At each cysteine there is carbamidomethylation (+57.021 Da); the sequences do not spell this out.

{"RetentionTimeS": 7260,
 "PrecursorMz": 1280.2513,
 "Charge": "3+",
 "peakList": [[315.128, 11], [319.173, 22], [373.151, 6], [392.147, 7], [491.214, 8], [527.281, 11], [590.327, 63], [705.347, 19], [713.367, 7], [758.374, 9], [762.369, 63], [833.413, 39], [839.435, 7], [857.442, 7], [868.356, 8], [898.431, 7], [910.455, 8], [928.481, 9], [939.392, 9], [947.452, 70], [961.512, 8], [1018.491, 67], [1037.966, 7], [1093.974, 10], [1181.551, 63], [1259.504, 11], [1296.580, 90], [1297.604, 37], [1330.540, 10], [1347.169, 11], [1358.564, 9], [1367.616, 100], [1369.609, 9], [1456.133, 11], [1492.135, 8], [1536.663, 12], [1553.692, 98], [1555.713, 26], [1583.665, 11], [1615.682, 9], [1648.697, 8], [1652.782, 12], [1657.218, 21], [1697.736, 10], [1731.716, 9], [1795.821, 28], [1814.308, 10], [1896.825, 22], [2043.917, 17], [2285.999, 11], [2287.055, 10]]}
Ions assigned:
- internal-DQA, 315.128
- y3, 319.173
- internal-WAD, 373.151
- internal-FDE, 392.147
- internal-VFDE, 491.214
- b5, 527.281
- y6, 590.327
- y7, 705.347
- b8, 758.374
- y8, 762.369
- y9, 833.413
- b9-H2O, 839.435
- b9, 857.442
- b18++, 898.431
- b10-H2O, 910.455
- b10, 928.481
- y10, 947.452
- y11, 1018.491
- b21++, 1093.974
- y12, 1181.551
- y13, 1296.580
- y14, 1367.616
- y27++, 1456.133
- y15-NH3, 1536.663
- y15, 1553.692
- y16, 1652.782
- b18, 1795.821
- y18, 1896.825
- y19, 2043.917
- b22, 2285.999
First choice: LVDQASGSVAPTHDCSAVFDEVWADYANAGDGTLSGR
Chance of being right: 0.99
Modified residues: only the fixed ones; Chemical formula: C163H244N46O60S; Theoretical neutral mass: 3837.7177 Da; Precursor error: +3.8 ppm; Intensity explained: 79%; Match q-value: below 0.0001; Source protein: PvdP (pvdP, Q9I188); Protein positions: 130-166; Neutral mass: 3837.732 Da; Residues the ladder does not order: L1-A5, S6-S8, P11-V18, D20-E21, G32-L34, S35-R37

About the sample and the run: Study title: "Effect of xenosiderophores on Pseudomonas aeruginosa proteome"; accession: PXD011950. Derived from Pseudomonas aeruginosa PAO1. The sample: strain: PAO1; material: cell lysate; medium: iron-starvation medium. The proteins were cleaved with trypsin. Instrument | Q Exactive.